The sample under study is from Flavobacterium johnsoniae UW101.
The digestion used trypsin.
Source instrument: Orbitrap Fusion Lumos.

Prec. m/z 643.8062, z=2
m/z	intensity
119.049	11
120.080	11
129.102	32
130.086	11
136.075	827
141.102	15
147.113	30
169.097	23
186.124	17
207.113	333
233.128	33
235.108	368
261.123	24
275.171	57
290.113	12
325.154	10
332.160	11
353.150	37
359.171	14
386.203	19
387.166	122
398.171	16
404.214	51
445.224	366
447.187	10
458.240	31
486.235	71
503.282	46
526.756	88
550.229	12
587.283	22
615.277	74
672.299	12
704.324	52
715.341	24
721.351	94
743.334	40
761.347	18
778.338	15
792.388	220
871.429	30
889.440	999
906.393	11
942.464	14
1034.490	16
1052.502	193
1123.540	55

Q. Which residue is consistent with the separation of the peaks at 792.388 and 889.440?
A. A gap of 97.052 fits proline (P), residue mass 97.053.

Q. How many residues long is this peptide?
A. 11 residues in total.

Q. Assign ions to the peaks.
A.
- 889.440: y8+
- 136.075: Y immonium
- 235.108: b2+
- 445.224: y8++
- 207.113: a2+
- 792.388: y7+
- 1052.502: y9+
- 387.166: int PAW(+31.99)
- 721.351: y6+
- 526.756: y9++
- 615.277: int PAW(+31.99)VE
- 486.235: int PAW(+31.99)V
- 275.171: y3+
- 1123.540: y10+
- 704.324: y6-NH3+
- 404.214: y4+
- 503.282: y5+
- 233.128: int YP-CO
- 129.102: y1-H2O+
- 871.429: y8-H2O+
- 147.113: y1+
- 261.123: int YP
- 169.097: int PA
- 386.203: y4-H2O+
- 398.171: b3+
- 1034.490: y9-H2O+
- 141.102: int PA-CO
- 550.229: int YPAW(+31.99)
- 672.299: int PAW(+31.99)VEG
- 290.113: int AW(+31.99)
- 130.086: y1-NH3+
- 332.160: int AYP
- 447.187: int W(+31.99)VE

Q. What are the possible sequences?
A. YAYPAW(+31.99)VEGAK
Assignment confidence: 0.90

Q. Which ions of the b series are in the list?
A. b2 and b3.

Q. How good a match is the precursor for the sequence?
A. Calc. m/z 643.8062, error 0.0 ppm.